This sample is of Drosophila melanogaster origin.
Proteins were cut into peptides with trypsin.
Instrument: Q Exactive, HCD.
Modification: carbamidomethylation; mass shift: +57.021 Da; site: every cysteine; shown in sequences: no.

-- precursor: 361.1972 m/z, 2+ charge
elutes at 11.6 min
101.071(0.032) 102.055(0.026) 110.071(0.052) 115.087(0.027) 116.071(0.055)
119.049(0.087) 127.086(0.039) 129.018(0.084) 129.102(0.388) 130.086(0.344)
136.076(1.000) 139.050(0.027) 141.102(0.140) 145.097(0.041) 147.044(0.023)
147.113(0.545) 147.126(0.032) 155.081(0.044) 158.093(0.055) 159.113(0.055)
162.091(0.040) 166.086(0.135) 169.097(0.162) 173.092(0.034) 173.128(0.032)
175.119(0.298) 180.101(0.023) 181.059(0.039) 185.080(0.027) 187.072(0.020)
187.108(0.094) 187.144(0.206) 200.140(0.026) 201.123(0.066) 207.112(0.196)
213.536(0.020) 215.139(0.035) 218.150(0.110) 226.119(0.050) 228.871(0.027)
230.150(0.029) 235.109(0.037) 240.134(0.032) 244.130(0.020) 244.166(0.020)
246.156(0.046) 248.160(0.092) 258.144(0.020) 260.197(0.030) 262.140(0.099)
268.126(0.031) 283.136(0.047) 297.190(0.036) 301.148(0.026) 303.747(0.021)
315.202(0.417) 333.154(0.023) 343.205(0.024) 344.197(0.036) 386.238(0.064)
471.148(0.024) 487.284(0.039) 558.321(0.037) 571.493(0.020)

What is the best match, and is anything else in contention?
* YATAPAK | 99%

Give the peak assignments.
y1-H2O (129.102); y1-NH3 (130.086); imm Y (136.076); internal-AP-CO (141.102); internal-AT-CO (145.097); y1 (147.113); internal-AT-H2O (155.081); internal-AP (169.097); internal-AT (173.092); y2-H2O (200.140); y2-NH3 (201.123); a2 (207.112); y2 (218.150); internal-ATA-H2O (226.119); b2 (235.109); internal-APA (240.134); internal-ATA (244.130); y3-H2O (297.190); y3 (315.202); y4 (386.238); y5 (487.284); y6 (558.321)

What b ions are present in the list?
b2.

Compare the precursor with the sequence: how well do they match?
Calc. m/z 361.1976, error -1.1 ppm.